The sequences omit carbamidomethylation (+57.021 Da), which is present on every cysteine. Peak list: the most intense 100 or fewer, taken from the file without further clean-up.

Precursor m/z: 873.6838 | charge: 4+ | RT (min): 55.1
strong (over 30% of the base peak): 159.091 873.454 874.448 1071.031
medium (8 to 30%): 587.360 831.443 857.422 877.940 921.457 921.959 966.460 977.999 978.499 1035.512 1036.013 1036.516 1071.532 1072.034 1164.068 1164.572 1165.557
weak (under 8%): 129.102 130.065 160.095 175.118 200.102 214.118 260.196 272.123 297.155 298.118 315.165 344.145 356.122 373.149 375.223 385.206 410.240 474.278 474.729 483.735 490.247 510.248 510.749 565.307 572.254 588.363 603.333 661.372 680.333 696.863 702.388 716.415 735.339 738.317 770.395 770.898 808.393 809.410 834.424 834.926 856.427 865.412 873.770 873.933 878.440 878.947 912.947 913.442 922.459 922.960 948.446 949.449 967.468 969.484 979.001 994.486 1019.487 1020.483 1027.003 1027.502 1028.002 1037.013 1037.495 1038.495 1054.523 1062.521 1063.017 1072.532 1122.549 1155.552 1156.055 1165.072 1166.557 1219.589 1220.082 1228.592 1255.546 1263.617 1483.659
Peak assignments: {"175.118": "y1", "474.278": "y4", "587.360": "y5", "702.388": "y6", "696.863": "y11^2", "770.395": "y12^2", "834.424": "y13^2", "877.940": "y14^2", "921.457": "y15^2", "977.999": "y16^2", "1035.512": "y17^2", "1071.031": "y18^2", "1164.068": "y19^2", "1263.617": "y21^2", "214.118": "b2", "315.165": "b3", "565.307": "b5", "680.333": "b6", "808.393": "b7", "865.412": "b8", "966.460": "b9", "483.735": "b9^2", "1037.495": "b10", "1165.557": "b11", "912.947": "y15-17^2", "969.484": "y16-17^2", "1027.003": "y17-17^2", "1062.521": "y18-17^2", "1155.552": "y19-17^2", "1219.589": "y20-17^2", "297.155": "b3-18", "410.240": "b4-18", "948.446": "b9-18", "474.729": "b9-18^2", "1019.487": "b10-18", "510.248": "b10-18^2", "1164.572": "precursor^3", "200.102": "internal AQ", "373.149": "internal WAD", "159.091": "imm W", "160.095": "imm W+i", "510.749": "b10-18^2+i", "588.363": "y5+i", "770.898": "y12^2+i", "834.926": "y13^2+i", "878.440": "y14^2+i", "878.947": "y14^2+2i", "913.442": "y15-17^2+i", "921.959": "y15^2+i", "922.459": "y15^2+2i", "922.960": "y15^2+3i", "949.449": "b9-18+i", "967.468": "b9+i", "978.499": "y16^2+i", "979.001": "y16^2+2i", "1020.483": "b10-18+i", "1027.502": "y17-17^2+i", "1028.002": "y17-17^2+2i", "1036.013": "y17^2+i", "1036.516": "y17^2+2i", "1037.013": "y17^2+3i", "1038.495": "b10+i", "1063.017": "y18-17^2+i", "1071.532": "y18^2+i", "1072.034": "y18^2+2i", "1072.532": "y18^2+3i", "1156.055": "y19-17^2+i", "1166.557": "b11+i", "1220.082": "y20-17^2+i"}
Likeliest peptide: [+43.0058]-AVTLHDQGTAQWADLSSQFYLREEDIGKNR [99%]
Mods: carbamylation on the N-terminus
Chemical formula: C151H231N45O51
Monoisotopic mass: 3490.6866 Da
Precursor error: +5.6 ppm
Matched intensity: 68%
Species: Homo sapiens
Order not fixed by the main ion series: A1-V2, L4-H5, Y20-E24, G27-N29

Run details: The sample material stems from Homo sapiens. The sample: clinical group: histologically normal; time: fetal; material: testis; extract: basic reversed-phase peptide fractionation; method: basic reversed-phase fractionation, LTQ Orbitrap Elite; fraction: 28. Proteolysis: trypsin. Tandem mass spectra were obtained by HCD.